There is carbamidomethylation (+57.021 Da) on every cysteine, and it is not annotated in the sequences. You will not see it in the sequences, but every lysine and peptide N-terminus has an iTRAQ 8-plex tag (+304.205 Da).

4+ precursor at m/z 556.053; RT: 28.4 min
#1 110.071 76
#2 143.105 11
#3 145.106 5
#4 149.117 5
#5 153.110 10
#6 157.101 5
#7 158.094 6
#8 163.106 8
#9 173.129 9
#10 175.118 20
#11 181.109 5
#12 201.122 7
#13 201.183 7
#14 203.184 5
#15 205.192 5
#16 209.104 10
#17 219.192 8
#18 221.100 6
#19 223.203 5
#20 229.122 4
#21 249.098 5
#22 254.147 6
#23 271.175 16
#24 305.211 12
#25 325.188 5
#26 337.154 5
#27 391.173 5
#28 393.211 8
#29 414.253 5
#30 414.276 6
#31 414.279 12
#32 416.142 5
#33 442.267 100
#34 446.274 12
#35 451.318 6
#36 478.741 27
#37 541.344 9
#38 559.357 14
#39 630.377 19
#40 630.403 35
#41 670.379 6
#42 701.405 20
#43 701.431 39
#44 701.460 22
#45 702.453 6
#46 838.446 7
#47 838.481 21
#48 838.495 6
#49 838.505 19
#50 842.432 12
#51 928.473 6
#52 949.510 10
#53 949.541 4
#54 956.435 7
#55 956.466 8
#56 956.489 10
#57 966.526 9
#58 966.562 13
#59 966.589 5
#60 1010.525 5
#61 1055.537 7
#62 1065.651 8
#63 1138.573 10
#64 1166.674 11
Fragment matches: 175.118 (y1); 446.274 (y4); 559.357 (y5); 630.403 (y6); 701.431 (y7); 838.495 (y8); 966.562 (y9); 1166.674 (y11); 442.267 (b1); 541.344 (b2); 271.175 (b2(2+)); 670.379 (b3); 393.211 (b4(2+)); 842.432 (b5); 956.466 (b6); 478.741 (b6(2+)); 1055.537 (b7); 158.094 (y1-17); 949.510 (y9-17); 1138.573 (b8-18); 414.276 (a1); 173.129 (int. VT-28); 181.109 (int. HA-28); 201.122 (int. VT); 209.104 (int. HA); 416.142 (int. EDGN); 110.071 (immonium H); 305.211 (intact tag)
Peptide matches:
- HVEDGNVTVQHAALSALR - 99%
Modifications: only the fixed ones
Elemental formula: C88[13C]7H157N30[15N]O30
Calculated monoisotopic mass: 2220.1918 Da
Share of listed intensity explained: 63%
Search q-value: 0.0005
From protein: Rap1 GTPase-GDP dissociation stimulator 1 (RAP1GDS1, A0ABI7Y9G1)
Position in protein: 369-386
Order taken from the database: T8-V9, S15-L17

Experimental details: The sample was sourced from Felis catus. Experimental condition: time: 7 days post-infection. Proteins were cut into peptides with trypsin. The mass spectrometer was TripleTOF 5600.